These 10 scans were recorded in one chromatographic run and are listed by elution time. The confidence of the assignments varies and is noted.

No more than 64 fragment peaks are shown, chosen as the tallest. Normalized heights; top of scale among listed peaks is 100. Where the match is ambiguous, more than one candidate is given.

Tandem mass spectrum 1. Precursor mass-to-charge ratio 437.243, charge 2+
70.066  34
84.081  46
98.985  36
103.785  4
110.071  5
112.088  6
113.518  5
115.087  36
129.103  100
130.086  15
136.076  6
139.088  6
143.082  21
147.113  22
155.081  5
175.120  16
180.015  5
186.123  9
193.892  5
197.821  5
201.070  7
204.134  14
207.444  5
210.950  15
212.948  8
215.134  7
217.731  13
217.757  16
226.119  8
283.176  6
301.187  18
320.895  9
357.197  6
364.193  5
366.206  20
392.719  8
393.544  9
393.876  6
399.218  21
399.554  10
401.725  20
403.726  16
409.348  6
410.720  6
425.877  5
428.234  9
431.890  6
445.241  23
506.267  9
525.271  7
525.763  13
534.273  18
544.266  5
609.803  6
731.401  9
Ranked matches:
1. AAGTKPGSGK (75%)
Observed mass: 872.471 Da
Annotation: {"147.113": "y1", "204.134": "y2", "445.241": "y5", "731.401": "y8", "366.206": "y8^2+", "401.725": "y9^2+", "143.082": "b2", "364.193": "b9^2+", "129.103": "y1-H2O", "130.086": "y1-NH3", "186.123": "y2-H2O", "357.197": "y8-H2O^2+", "392.719": "y9-H2O^2+", "115.087": "a2", "428.234": "p-H2O^2+", "283.176": "internal KPG", "70.066": "P immonium", "84.081": "K-NH3 immonium"}

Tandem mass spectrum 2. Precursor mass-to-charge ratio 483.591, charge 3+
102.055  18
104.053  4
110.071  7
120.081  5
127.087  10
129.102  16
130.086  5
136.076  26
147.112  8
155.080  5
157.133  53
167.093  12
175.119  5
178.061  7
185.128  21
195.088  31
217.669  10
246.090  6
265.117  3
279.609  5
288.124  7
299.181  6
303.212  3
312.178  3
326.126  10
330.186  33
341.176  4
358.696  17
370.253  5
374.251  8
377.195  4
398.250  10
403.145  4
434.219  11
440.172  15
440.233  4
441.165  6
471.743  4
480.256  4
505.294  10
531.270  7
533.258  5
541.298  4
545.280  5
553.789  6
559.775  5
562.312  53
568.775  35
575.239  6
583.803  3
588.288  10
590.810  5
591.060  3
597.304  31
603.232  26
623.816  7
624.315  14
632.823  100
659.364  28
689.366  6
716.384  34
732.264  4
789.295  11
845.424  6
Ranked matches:
1. ALASFNQEERRK (98%)
Modifications: none | Theoretical neutral mass: 1447.7532 Da | Bond coverage: 7 of 11 | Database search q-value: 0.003 | Observed mass: 1447.751 Da
Annotation: {"147.112": "y1", "303.212": "y2", "480.256": "y7^2+", "553.789": "y8^2+", "597.304": "y9^2+", "632.823": "y10^2+", "689.366": "y11^2+", "185.128": "b2", "129.102": "y1-H2O", "130.086": "y1-NH3", "471.743": "y7-NH3^2+", "545.280": "y8-NH3^2+", "623.816": "y10-H2O^2+", "624.315": "y10-NH3^2+", "157.133": "a2", "102.055": "E immonium", "120.081": "F immonium"}
Probable second peptide in the scan: GHMNYEGPGMARK [z=3] - b2 195.088, b3 326.126, y3 374.251, b4 440.172, y4 505.294, y5 562.312, b5 603.232, y6 659.364, y7 716.384, b7 789.295, y8 845.424

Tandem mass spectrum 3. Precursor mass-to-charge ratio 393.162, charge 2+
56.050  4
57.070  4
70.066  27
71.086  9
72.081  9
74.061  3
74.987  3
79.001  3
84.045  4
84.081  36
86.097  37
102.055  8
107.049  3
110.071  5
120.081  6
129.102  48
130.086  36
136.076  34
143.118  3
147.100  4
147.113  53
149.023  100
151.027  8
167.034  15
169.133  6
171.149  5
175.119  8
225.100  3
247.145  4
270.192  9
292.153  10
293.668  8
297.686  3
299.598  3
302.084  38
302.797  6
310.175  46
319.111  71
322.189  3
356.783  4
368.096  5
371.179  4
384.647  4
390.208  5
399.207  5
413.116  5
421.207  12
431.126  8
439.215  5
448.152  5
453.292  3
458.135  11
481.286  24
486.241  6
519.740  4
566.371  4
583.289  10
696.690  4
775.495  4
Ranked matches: no confident match
Observed mass: 784.309 Da

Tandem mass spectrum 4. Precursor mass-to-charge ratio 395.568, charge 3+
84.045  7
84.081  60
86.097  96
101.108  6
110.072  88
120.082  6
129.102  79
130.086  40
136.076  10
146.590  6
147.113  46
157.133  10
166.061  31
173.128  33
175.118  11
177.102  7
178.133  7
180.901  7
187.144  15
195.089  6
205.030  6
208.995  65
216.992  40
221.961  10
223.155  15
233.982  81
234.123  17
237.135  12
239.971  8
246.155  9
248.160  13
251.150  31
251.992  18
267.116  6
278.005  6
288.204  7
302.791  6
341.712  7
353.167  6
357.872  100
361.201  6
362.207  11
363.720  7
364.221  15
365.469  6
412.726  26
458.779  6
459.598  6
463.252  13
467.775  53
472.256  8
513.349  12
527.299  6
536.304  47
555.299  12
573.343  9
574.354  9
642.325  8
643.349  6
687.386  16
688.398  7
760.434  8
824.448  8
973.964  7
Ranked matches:
1. IHGFRLVNTK (95%)
Modifications: none | Theoretical neutral mass: 1183.6826 Da | Bond coverage: 6 of 9 | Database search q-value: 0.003 | Source protein: PAN2-PAN3 deadenylation complex subunit Pan3 (Pan3, Q640Q5) | Observed mass: 1183.682 Da
Annotation: {"147.113": "y1", "248.160": "y2", "362.207": "y3", "574.354": "y5", "467.775": "y8^2+", "536.304": "y9^2+", "357.872": "y9^3+", "251.150": "b2", "129.102": "y1-H2O", "130.086": "y1-NH3", "527.299": "y9-H2O^2+", "223.155": "a2", "84.081": "K-NH3 immonium", "86.097": "L/I immonium", "101.108": "K immonium", "110.072": "H immonium", "120.082": "F immonium"}

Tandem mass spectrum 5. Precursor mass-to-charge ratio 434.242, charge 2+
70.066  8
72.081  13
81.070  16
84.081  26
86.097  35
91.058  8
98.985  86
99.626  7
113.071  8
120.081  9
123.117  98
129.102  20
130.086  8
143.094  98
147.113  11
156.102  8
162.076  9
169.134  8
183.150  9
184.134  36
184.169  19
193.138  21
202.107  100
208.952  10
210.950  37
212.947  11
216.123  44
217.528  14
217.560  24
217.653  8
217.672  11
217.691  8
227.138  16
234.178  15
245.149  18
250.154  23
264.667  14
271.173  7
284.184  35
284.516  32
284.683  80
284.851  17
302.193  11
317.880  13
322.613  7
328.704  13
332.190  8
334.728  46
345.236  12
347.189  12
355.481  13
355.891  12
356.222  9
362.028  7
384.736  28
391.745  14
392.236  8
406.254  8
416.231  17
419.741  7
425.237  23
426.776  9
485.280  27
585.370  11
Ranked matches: no confident match
Observed mass: 866.469 Da

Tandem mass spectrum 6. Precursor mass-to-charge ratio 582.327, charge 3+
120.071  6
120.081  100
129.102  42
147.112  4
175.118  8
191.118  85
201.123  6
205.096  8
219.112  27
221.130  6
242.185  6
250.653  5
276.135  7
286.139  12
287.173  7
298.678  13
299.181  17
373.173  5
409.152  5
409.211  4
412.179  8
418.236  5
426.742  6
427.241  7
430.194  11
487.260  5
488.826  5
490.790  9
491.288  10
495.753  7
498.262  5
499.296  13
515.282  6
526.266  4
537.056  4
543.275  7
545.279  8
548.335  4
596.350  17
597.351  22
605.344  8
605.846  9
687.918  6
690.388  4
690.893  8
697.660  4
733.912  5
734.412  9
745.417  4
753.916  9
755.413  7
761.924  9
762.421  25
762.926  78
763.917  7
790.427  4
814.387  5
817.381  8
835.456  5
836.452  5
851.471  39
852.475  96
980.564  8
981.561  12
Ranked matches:
1. RAALSPARSTFTPLEK (55%)
Observed mass: 1743.959 Da
Annotation: {"147.112": "y1", "734.412": "y6", "835.456": "y7", "418.236": "y7^2+", "299.181": "b3", "499.296": "b5", "596.350": "b6", "298.678": "b6^2+", "129.102": "y1-H2O", "120.081": "F immonium", "836.452": "y7 iso1"}

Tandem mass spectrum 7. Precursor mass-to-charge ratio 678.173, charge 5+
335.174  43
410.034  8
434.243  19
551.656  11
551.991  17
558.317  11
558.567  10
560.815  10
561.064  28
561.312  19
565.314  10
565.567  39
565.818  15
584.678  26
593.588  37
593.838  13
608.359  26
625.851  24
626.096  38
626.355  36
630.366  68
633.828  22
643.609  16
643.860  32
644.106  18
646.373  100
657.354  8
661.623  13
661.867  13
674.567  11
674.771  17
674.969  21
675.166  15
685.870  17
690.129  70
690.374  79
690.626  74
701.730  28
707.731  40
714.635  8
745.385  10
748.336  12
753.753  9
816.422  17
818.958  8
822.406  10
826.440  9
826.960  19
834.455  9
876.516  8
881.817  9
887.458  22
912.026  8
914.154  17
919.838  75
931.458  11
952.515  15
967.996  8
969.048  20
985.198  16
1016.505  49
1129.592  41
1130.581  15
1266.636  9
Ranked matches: unassigned
Observed mass: 3385.829 Da

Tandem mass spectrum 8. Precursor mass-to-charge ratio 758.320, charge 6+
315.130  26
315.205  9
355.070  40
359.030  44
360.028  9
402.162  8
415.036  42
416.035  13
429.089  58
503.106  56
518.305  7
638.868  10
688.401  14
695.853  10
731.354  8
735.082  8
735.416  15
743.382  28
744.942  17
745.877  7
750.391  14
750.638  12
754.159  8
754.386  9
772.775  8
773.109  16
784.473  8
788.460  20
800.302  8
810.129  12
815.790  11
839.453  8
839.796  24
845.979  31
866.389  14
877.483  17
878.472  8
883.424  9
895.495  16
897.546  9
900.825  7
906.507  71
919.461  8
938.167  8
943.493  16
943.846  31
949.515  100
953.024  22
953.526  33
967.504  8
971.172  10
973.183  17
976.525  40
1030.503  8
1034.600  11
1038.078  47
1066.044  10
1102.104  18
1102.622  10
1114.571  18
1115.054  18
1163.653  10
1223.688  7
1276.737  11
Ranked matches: none found
Observed mass: 4543.876 Da

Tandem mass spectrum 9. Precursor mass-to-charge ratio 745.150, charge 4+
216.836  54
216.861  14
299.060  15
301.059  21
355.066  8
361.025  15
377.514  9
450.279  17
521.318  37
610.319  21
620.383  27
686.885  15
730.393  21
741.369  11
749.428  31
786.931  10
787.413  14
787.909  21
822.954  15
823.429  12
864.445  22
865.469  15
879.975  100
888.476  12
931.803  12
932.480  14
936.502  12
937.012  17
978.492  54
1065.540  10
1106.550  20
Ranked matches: unassigned
Observed mass: 2976.571 Da

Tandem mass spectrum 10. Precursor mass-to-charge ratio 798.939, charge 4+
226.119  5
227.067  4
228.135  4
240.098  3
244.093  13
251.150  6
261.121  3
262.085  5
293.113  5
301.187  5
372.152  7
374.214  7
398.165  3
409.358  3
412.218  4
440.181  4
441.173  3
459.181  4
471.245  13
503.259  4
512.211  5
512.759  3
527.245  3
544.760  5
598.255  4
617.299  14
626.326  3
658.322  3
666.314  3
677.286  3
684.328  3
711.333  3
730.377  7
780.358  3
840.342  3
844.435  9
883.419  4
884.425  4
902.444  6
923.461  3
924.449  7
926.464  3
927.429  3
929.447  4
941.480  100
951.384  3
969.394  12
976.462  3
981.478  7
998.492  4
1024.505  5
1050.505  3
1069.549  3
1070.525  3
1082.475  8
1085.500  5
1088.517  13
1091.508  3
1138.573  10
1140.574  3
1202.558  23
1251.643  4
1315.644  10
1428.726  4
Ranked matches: unknown
Observed mass: 3191.727 Da

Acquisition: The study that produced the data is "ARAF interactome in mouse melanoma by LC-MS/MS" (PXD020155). Sample source (organism): Mus musculus. Sample details: strain: NRAS-mutated mouse melanoma cells; material: cultured melanoma cells; medium: HAM F-12 with 10% fetal bovine serum; extract: anti-ARAF immunoprecipitation, on-bead tryptic digest. Digest: trypsin. Instrument: Q Exactive HF-X (fragmentation by HCD).